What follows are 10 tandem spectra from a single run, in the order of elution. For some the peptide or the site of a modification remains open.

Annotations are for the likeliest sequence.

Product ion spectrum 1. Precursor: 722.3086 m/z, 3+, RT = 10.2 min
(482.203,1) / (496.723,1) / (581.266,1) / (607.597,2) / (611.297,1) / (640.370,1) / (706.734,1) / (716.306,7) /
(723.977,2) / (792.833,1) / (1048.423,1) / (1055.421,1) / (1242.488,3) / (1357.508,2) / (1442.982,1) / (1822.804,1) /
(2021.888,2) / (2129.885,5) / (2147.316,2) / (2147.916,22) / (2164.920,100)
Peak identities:
y10	1242.49
y11	1357.51
y13^2	792.83
y15^3	607.60
b4	482.20
b5	581.27
p-H2O^3	716.31
Best candidate: EQSHVVQDC[Carbamidomethyl]YHGDGQSYR, 60%

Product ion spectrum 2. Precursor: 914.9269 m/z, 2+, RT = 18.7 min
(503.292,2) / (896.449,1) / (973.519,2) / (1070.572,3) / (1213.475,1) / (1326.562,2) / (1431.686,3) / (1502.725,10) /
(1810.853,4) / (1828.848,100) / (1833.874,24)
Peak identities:
y4	503.29
y7	973.52
y8	1070.57
y12	1431.69
y13	1502.73
b10	1213.48
b11	1326.56
p	1828.85
Best candidate: YYAGGC[Carbamidomethyl]SPH[Carbamidomethyl]YILNTR, 40%

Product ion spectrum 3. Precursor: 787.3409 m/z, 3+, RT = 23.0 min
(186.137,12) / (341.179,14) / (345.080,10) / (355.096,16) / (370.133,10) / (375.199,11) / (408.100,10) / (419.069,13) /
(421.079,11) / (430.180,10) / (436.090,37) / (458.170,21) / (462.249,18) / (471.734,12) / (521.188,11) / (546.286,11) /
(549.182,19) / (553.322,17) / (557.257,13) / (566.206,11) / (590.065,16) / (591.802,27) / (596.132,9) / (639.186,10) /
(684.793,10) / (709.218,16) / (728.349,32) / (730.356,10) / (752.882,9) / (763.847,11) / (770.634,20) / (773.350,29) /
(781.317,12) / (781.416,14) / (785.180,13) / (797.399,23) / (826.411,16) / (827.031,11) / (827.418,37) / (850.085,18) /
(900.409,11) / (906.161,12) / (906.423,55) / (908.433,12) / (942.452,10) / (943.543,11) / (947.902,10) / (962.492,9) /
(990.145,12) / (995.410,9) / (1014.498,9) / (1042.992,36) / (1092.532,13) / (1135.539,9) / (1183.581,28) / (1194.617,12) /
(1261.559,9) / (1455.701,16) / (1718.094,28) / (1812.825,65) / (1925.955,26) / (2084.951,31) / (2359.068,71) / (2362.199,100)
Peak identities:
y6	781.42
y10^2	591.80
y13	1455.70
y13^2	728.35
y15^2	826.41
y16^2	906.42
y18	2084.95
y18^2	1042.99
b3	436.09
b4	549.18
b5	709.22
a3	408.10
a4	521.19
Best candidate: C[Carbamidomethyl]DC[Carbamidomethyl]IC[Carbamidomethyl]PVGSQ[Deamidated]GLAC[Carbamidomethyl]EVSYRK, 65%

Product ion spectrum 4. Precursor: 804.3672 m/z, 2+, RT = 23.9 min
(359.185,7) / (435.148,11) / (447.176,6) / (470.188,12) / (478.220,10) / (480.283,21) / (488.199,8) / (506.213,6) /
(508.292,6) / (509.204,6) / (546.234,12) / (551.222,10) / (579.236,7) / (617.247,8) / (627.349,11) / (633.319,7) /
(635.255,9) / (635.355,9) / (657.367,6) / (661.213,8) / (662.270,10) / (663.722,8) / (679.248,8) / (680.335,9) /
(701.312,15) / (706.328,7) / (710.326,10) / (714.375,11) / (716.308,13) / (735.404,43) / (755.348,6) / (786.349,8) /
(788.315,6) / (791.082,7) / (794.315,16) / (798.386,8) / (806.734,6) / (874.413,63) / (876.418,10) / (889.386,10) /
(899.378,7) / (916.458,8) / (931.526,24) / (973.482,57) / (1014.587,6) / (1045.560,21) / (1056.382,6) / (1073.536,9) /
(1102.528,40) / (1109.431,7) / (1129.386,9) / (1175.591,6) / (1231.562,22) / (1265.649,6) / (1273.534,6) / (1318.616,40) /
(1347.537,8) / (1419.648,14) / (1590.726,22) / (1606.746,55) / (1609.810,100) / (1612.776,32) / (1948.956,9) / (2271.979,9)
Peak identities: no assignments
Best candidate: no confident match

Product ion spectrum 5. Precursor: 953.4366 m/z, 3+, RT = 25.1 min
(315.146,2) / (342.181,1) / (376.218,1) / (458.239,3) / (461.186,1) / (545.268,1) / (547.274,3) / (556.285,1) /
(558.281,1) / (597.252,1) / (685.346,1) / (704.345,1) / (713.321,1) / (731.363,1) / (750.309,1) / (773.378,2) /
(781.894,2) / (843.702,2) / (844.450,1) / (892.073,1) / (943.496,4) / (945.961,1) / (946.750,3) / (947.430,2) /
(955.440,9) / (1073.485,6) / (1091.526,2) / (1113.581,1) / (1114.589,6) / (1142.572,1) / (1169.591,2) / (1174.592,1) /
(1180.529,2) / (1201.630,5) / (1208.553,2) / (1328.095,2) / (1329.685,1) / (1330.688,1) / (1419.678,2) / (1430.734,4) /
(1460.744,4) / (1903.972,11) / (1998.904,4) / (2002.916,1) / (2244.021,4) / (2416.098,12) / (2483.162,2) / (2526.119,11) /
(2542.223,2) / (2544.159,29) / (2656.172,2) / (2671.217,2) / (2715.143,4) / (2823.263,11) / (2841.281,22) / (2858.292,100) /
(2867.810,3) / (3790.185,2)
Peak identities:
y3	376.22
y9^2	556.29
y16	1998.90
y17^2	1073.49
y20	2416.10
y20^2	1208.55
y21	2544.16
b2	315.15
y22-NH3^2	1328.10
p	2858.29
Best candidate: WQQGNVFSC[Carbamidomethyl]SVMH[Carbamidomethyl]EALHNHYTQK, 15% / WQQGNVFSC[Carbamidomethyl]SVM[Carbamidomethyl]HEALHNHYTQK, 10% / WQQGNVFSC[Carbamidomethyl]SVMHE[Carbamidomethyl]ALHNHYTQK, 5%
The fragments leave the site open.

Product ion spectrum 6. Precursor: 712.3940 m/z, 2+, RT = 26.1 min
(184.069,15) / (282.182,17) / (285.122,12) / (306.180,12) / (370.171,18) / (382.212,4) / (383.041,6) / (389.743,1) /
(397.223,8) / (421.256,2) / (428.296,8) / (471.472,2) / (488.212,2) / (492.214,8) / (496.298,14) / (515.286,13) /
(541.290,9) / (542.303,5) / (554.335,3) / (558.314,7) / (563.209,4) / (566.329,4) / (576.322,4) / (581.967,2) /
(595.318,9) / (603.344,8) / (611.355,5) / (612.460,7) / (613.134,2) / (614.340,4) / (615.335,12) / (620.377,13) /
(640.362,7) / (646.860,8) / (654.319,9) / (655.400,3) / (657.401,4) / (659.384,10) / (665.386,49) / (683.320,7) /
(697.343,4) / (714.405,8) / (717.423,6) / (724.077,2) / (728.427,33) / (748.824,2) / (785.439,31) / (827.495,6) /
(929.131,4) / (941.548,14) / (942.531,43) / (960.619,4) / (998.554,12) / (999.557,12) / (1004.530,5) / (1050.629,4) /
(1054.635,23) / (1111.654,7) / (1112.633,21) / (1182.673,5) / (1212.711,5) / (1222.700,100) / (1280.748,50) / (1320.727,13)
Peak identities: no assignments
Best candidate: unidentified

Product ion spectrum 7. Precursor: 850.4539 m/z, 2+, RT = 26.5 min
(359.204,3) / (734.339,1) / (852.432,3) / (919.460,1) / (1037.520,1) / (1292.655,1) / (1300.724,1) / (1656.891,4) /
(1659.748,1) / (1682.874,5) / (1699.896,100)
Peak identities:
y13	1300.72
b9	1037.52
b12-H2O	1292.66
p	1699.90
Best candidate: [Carbamyl]-LQDRGPDVLTATVSGK, 35%

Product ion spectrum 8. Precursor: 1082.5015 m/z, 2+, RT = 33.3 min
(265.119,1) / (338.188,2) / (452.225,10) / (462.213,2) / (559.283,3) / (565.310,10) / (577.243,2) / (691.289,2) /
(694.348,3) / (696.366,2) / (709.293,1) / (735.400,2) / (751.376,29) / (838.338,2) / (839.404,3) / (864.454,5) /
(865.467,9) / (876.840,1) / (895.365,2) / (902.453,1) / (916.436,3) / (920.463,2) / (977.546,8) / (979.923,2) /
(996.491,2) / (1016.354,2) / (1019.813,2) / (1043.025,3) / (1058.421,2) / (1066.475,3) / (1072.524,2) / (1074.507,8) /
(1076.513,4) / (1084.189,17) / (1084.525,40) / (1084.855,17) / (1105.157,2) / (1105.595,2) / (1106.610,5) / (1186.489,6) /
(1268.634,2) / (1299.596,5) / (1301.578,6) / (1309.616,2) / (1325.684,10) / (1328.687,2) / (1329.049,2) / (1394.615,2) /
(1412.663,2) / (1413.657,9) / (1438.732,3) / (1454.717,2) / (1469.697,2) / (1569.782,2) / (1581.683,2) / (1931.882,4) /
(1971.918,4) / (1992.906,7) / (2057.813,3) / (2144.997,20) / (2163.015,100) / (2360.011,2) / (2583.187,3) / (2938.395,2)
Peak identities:
y2	338.19
y3	452.23
y4	565.31
y5	694.35
y6	751.38
y7	864.45
y8	977.55
y9	1105.60
y11	1325.68
y12	1454.72
y16	1992.91
b6	709.29
b7	838.34
b8	895.37
b9	1058.42
b10	1186.49
b12	1412.66
b13	1469.70
b5-H2O	577.24
b6-H2O	691.29
b12-H2O	1394.62
b14-NH3	1581.68
b17-NH3	1971.92
p	2163.02
b12 M+1	1413.66
Best candidate: AVYTC[Carbamidomethyl]NEGYQLLGEINYR with an M+1 precursor, 90%
Mods: carbamidomethylation on C5
Chemical formula: C95H143N25O31S
Calculated mass: 2162.0103 Da
Bonds covered: 12 of 17

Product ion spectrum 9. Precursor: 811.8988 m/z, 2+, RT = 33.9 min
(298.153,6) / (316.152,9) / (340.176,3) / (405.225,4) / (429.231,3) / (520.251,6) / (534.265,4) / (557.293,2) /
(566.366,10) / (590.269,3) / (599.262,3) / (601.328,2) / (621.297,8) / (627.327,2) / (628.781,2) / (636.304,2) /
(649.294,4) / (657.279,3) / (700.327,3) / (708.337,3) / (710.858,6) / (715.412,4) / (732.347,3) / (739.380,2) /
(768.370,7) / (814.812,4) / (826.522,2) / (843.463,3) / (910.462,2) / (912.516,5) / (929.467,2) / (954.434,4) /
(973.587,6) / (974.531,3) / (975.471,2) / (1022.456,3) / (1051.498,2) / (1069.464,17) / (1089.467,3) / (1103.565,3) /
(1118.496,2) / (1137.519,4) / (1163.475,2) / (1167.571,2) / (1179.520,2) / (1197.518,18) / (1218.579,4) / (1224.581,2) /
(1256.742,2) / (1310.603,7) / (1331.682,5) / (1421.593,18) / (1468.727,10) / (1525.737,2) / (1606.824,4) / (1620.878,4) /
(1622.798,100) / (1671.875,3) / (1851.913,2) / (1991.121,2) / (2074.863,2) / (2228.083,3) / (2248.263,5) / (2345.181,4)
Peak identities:
y6	715.41
y7	843.46
y9	1103.57
y10	1218.58
y11	1331.68
y12	1468.73
y13	1525.74
b4	405.23
b5	520.25
b6	649.29
b10-H2O	1118.50
a6	621.30
p	1622.80
Best candidate: PGHLDEMQLDIQAR, 90%
Mods: none
Chemical formula: C68H111N21O23S
Calculated mass: 1621.7882 Da
Bonds covered: 8 of 13

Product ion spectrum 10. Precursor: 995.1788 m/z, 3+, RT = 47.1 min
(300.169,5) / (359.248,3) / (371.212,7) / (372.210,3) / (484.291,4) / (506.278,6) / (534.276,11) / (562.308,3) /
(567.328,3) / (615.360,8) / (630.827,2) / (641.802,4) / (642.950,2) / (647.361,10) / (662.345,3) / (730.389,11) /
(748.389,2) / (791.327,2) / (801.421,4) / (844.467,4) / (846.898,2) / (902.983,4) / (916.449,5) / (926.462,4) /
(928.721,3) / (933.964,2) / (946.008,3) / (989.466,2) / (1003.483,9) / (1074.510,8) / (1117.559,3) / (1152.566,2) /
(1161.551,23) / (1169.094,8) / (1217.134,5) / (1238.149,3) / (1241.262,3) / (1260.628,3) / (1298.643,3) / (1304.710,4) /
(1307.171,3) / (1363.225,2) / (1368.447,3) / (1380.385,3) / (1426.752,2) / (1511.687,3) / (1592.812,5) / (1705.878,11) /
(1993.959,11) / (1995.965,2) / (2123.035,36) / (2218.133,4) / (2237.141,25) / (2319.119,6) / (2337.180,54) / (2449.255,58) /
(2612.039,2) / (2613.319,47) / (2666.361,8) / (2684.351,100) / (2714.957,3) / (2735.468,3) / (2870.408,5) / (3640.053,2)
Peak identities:
y5	615.36
y6	730.39
y7	801.42
y8	916.45
y9	1003.48
y10	1074.51
y11	1161.55
y12	1260.63
y17^2	933.96
y19	2123.04
y21	2337.18
y21^2	1169.09
y23	2613.32
y23^2	1307.17
y24	2684.35
y25	2870.41
b2	300.17
b3	371.21
b4	534.28
b5	647.36
b6	748.39
y18-NH3^2	989.47
y20-H2O	2218.13
y21-H2O	2319.12
y22-NH3^2	1217.13
y23-NH3^2	1298.64
y24-H2O	2666.36
b14-H2O	1705.88
b20-NH3	2237.14
a4	506.28
Best candidate: LWAYLTIQQLLEQTVSASDADQQALR with a sodium ion in place of a proton (+21.982 Da) (unlocalised), 90%

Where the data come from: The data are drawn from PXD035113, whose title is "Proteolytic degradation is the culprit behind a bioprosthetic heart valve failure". organism=Homo sapiens. Leaflet tissue homogenised in T-PER with protease inhibitors, acetone precipitation, urea, DTT/iodoacetamide, trypsin digestion, C18 ZipTip desalting; nanoUHPLC C18 (Bruker Fifteen column), timsTOF Pro DDA-PASEF, positive mode. For digestion, trypsin was used.